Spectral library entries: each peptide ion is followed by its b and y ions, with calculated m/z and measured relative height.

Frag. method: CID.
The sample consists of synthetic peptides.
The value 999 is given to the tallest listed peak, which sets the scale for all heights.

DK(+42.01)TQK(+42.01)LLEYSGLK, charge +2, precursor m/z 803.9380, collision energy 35
```text
260.197, 20 y2+
286.140, 150 b2+
317.218, 240 y3+
348.682, 10 y6++
387.187, 190 b3+
399.721, 40 b6++
404.250, 430 y4+
405.224, 80 y7++
456.263, 30 b7++
515.246, 100 b4+
520.785, 30 b8++
546.819, 40 y9++
567.314, 799 y5+
602.316, 50 b9++
610.848, 180 y10++
645.832, 50 b10++
661.372, 320 y11++
674.343, 30 b11++
685.352, 420 b5+
696.356, 999 y6+
730.885, 120 b12++
746.424, 500 y12++
809.440, 310 y7+
911.520, 450 b7+
922.524, 709 y8+
1040.562, 450 b8+
1092.630, 579 y9+
1203.626, 240 b9+
1220.688, 450 y10+
1290.658, 140 b10+
1321.736, 939 y11+
1347.679, 160 b11+
1460.763, 180 b12+
```

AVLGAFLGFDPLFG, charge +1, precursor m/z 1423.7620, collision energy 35
```text
433.245, 30 y4+
548.271, 30 y5+
559.324, 90 b6+
672.408, 180 b7+
729.429, 100 b8+
752.361, 60 y7+
865.445, 180 y8+
876.498, 290 b9+
991.525, 679 b10+
1012.514, 90 y9+
1083.551, 10 y10+
1088.578, 40 b11+
1140.572, 70 y11+
1201.662, 410 b12+
1253.656, 130 y12+
1348.730, 999 b13+
```

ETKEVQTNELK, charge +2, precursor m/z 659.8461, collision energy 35
```text
231.098, 10 b2+
260.197, 130 y2+
302.669, 20 y5++
358.185, 20 b6++
359.193, 10 b3+
389.239, 100 y3+
416.232, 10 y7++
465.730, 40 b8++
480.753, 10 y8++
488.235, 40 b4+
530.251, 80 b9++
544.801, 999 y9++
586.793, 220 b10++
587.304, 210 b5+
595.325, 430 y10++
604.330, 40 y5+
715.362, 10 b6+
732.389, 150 y6+
816.410, 30 b7+
831.457, 20 y7+
930.453, 50 b8+
960.500, 20 y8+
1059.495, 70 b9+
1088.595, 30 y9+
1172.579, 90 b10+
1189.642, 60 y10+
```

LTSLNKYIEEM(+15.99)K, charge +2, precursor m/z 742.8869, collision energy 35
```text
294.148, 30 y2+
329.200, 20 b6++
410.732, 20 b7++
414.694, 20 y6++
415.255, 30 b4+
423.191, 60 y3+
467.274, 20 b8++
478.742, 20 y7++
529.298, 999 b5+
531.795, 10 b9++
535.763, 90 y8++
552.233, 160 y4+
592.305, 80 y9++
596.316, 90 b10++
635.821, 270 y10++
657.393, 170 b6+
665.317, 200 y5+
669.834, 110 b11++
686.345, 320 y11++
820.456, 60 b7+
828.381, 220 y6+
933.540, 150 b8+
956.476, 310 y7+
1062.583, 90 b9+
1070.519, 110 y8+
1183.603, 30 y9+
1191.626, 70 b10+
1270.635, 30 y10+
1338.661, 80 b11+
```

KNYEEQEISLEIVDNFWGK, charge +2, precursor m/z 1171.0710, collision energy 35
```text
390.214, 80 y3+
535.251, 20 b4+
537.282, 50 y4+
610.819, 20 y10++
651.325, 320 y5+
654.335, 20 y11++
664.294, 70 b5+
682.322, 20 b11++
710.877, 20 y12++
766.352, 310 y6+
775.398, 70 y13++
792.352, 70 b6+
839.428, 30 y14++
845.912, 60 b14++
865.420, 320 y7+
902.934, 20 b15++
903.949, 30 y15++
921.395, 170 b7+
968.470, 40 y16++
976.468, 70 b16++
978.504, 310 y8+
1034.479, 999 b8+
1050.002, 50 y17++
1069.507, 80 b17++
1098.018, 110 b18++
1107.023, 500 y18++
1107.547, 529 y9+
1121.511, 120 b9+
1220.631, 200 y10+
1234.595, 210 b10+
1307.663, 759 y11+
1363.638, 290 b11+
1420.747, 310 y12+
1476.722, 310 b12+
1549.790, 260 y13+
1575.790, 200 b13+
1677.848, 170 y14+
1690.817, 360 b14+
1804.860, 40 b15+
1806.891, 130 y15+
1935.933, 60 y16+
1951.928, 70 b16+
```

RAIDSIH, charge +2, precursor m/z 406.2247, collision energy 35
```text
156.077, 639 y1+
269.161, 30 y2+
328.174, 370 y6++
328.690, 50 b6++
341.230, 10 b3+
356.193, 260 y3+
456.257, 330 b4+
543.289, 100 b5+
655.341, 30 y6+
656.373, 999 b6+
```

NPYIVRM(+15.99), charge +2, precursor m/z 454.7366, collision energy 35
```text
166.053, 60 y1+
212.103, 130 b2+
322.154, 290 y2+
349.189, 450 y5++
372.214, 50 b6++
375.166, 260 b3+
397.715, 999 y6++
421.223, 859 y3+
488.250, 160 b4+
534.307, 480 y4+
587.319, 60 b5+
697.370, 400 y5+
743.420, 160 b6+
794.423, 160 y6+
```

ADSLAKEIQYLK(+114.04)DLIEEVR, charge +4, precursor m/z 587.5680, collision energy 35
```text
187.071, 30 b2+
266.640, 10 y4++
274.187, 50 y2+
323.182, 40 y5++
387.187, 20 b4+
403.230, 60 y3+
414.727, 20 b8++
458.225, 30 b5+
464.589, 60 y10+++
478.756, 90 b9++
507.275, 50 y11+++
532.273, 360 y4+
544.970, 20 y12+++
558.306, 180 y8++
560.288, 60 b10++
568.305, 30 b14+++
606.000, 60 b15+++
614.848, 130 y9++
616.830, 20 b11++
630.683, 100 y14+++
645.357, 80 y5+
649.014, 80 b16+++
654.362, 589 y15+++
692.028, 90 b17+++
696.380, 390 y10++
715.362, 170 b7+
721.067, 999 y17+++
758.441, 20 y6+
759.409, 70 y18+++
760.409, 80 y11++
795.412, 10 b13++
828.446, 50 b8+
851.954, 180 b14++
873.468, 20 y7+
908.496, 30 b15++
956.505, 20 b9+
```

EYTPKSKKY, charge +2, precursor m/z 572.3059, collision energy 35
```text
182.081, 10 y1+
293.113, 80 b2+
310.176, 120 y2+
375.729, 190 y6++
394.161, 30 b3+
417.721, 70 b7++
426.253, 130 y7++
438.271, 20 y3+
481.769, 659 b8++
491.214, 120 b4+
507.785, 140 y8++
525.303, 999 y4+
619.309, 20 b5+
653.398, 40 y5+
750.451, 360 y6+
834.436, 130 b7+
851.499, 100 y7+
962.531, 30 b8+
```